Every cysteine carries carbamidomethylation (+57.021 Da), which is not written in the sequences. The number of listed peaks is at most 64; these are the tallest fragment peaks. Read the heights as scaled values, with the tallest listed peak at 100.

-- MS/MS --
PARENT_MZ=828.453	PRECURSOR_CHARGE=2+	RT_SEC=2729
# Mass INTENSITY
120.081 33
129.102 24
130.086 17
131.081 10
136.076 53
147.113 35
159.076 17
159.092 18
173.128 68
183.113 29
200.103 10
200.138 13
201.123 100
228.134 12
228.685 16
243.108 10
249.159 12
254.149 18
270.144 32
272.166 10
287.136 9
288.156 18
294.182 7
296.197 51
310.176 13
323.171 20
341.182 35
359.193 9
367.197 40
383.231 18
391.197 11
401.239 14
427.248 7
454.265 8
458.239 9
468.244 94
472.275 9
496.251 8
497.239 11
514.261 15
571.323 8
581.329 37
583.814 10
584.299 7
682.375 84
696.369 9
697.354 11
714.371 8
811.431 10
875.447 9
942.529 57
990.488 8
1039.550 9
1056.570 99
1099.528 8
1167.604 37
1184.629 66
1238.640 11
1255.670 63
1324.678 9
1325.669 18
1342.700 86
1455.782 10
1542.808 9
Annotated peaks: [(147.113, "y1 +K"), (310.176, "y2 +Y"), (367.197, "y3 +G"), (468.244, "y4 +T"), (581.329, "y5 +I"), (682.375, "y6 +T"), (942.529, "y8 +LF"), (1056.570, "y9 +N"), (1184.629, "y10 +Q"), (1255.670, "y11 +A"), (1342.700, "y12 +S"), (1455.782, "y13 +L"), (1542.808, "y14 +S"), (201.123, "b2 +LS"), (401.239, "b4 +LS"), (472.275, "b5 +A"), (714.371, "b7 +QN"), (129.102, "y1-H2O"), (130.086, "y1-NH3"), (811.431, "y7-H2O"), (1039.550, "y9-NH3"), (1167.604, "y10-NH3"), (583.814, "y10-H2O^2"), (584.299, "y10-NH3^2"), (1238.640, "y11-NH3"), (1324.678, "y12-H2O"), (1325.669, "y12-NH3"), (183.113, "b2-H2O"), (296.197, "b3-H2O"), (383.231, "b4-H2O"), (454.265, "b5-H2O"), (696.369, "b7-H2O"), (697.354, "b7-NH3"), (173.128, "a2"), (131.081, "int SA-CO"), (159.076, "int SA"), (200.103, "int AQ"), (200.138, "int NL-CO"), (228.134, "int NL"), (243.108, "int QN"), (270.144, "int SLS-H2O"), (287.136, "int SAQ"), (288.156, "int SLS"), (359.193, "int SLSA"), (120.081, "F immonium"), (136.076, "Y immonium")]
Sequences that fit:
* LSLSAQNLFTITGYK	99%
Modified residues: none
Bond coverage: 13 of 14
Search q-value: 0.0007
Residues the ladder does not order: L8-F9

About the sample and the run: Peptides were generated by digestion with trypsin. Instrument and fragmentation method: Q Exactive HF, HCD.